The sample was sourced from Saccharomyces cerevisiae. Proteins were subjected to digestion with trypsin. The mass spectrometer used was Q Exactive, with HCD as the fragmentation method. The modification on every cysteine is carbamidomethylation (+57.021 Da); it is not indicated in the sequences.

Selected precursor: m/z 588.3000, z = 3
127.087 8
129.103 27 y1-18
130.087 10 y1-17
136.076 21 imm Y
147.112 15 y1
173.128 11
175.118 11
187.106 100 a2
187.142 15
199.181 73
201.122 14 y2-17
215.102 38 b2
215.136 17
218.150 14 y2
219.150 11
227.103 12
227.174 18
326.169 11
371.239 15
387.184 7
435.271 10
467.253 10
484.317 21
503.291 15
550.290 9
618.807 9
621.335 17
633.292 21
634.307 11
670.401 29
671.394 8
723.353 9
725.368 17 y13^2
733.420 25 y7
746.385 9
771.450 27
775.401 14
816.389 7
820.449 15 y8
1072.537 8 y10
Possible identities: {"DVVTLYDHSPSAFLAK": "fairly high, 90%"}
Modifications: none
Chemical formula: C81H123N19O25
Theoretical neutral mass: 1761.8938 Da
Source protein: Protein PAM1 (PAM1, P37304)
Protein positions: 198-213
Observed mass: 1761.878 Da